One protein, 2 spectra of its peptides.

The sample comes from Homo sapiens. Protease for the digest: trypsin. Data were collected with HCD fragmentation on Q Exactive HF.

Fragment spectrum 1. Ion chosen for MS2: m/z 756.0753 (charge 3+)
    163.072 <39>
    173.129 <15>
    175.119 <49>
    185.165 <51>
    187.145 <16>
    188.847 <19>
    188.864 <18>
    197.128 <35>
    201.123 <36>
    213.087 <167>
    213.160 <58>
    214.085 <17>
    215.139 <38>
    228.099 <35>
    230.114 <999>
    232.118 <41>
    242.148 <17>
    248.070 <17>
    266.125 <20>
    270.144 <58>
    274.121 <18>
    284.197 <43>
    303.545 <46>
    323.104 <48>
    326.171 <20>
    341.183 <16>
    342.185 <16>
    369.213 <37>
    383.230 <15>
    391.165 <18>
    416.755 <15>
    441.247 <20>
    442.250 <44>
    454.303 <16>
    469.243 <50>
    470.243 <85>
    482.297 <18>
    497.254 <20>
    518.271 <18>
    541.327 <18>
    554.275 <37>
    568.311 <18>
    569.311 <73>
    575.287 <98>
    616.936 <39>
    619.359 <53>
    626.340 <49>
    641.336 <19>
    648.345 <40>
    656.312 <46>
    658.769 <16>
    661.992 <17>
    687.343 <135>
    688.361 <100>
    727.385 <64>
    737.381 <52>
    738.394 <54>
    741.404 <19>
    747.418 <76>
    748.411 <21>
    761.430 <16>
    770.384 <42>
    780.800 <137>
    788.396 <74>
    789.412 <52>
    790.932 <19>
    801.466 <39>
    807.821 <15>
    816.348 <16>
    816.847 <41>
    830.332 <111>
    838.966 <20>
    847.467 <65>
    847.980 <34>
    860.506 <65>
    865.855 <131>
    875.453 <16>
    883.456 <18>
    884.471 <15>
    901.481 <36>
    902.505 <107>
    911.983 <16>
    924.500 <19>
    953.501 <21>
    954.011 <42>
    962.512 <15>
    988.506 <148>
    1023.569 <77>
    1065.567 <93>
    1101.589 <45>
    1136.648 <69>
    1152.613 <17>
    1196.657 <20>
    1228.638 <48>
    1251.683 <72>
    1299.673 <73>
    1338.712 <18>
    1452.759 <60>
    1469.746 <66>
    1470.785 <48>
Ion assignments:
230.114: y2+
197.128: b2+
369.213: b4+
482.297: b5+
619.359: b6+
747.418: b7+
860.506: b8+
1023.569: b9+
1136.648: b10+
1251.683: b11+
626.340: b11++
1338.712: b12+
1452.759: b13+
790.932: b14++
847.467: b15++
911.983: b16++
962.512: b17++
213.087: y2-NH3+
326.171: y3-NH3+
838.966: b15-NH3++
953.501: b17-H2O++
954.011: b17-NH3++
454.303: a5+
270.144: int. PTA
383.230: int. PTAI
648.345: int. PTAIHQ
Suggested sequence: VPTAIHQLYLDSNKIETIPN
Confidence in the match: 0.99

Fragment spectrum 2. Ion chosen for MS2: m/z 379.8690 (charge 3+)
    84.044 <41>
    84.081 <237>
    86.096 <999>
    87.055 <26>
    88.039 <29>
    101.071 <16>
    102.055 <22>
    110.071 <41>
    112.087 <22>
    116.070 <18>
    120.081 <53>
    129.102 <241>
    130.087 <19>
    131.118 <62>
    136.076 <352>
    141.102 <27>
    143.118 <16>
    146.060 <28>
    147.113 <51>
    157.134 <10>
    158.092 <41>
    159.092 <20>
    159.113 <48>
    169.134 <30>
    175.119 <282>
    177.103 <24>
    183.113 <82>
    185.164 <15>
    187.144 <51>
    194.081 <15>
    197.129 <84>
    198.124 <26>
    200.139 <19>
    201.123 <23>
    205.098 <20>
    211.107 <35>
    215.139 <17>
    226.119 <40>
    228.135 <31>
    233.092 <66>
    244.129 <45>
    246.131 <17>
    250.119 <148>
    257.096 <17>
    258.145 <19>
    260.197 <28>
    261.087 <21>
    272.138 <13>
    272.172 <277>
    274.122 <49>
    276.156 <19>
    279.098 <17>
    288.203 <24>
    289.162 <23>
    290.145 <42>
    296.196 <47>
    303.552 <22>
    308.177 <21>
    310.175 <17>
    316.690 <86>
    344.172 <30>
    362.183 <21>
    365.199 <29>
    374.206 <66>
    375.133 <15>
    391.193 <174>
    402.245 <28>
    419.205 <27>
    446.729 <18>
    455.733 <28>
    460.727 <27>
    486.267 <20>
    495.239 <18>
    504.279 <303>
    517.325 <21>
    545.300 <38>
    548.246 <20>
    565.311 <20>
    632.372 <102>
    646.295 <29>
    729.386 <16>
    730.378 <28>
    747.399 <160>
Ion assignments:
175.119: y1+
290.145: y2+
504.279: y4+
632.372: y5+
316.690: y5++
455.733: y7++
228.135: b2+
391.193: b3+
747.399: b6+
374.206: b6++
158.092: y1-NH3+
272.138: y2-H2O+
486.267: y4-H2O+
244.129: y4-NH3++
308.177: y5-NH3++
446.729: y7-H2O++
211.107: b2-NH3+
729.386: b6-H2O+
730.378: b6-NH3+
365.199: b6-H2O++
200.139: a2+
187.144: int. LT-CO
197.129: int. LT-H2O
215.139: int. LT
279.098: int. YN(deam)
84.081: imm K-NH3
86.096: imm L/I
87.055: imm N
88.039: imm D
112.087: imm R-NH3
136.076: imm Y
Suggested sequence: LNYN(deam)KLTDR
Confidence in the match: 0.99

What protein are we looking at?
Prolargin (PRELP, P51888).

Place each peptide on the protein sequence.
VPTAIHQLYLDSNKIETIPN (240-259), LNYNKLTDR (273-281).

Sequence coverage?
In residues: 29 of 382, or 8%.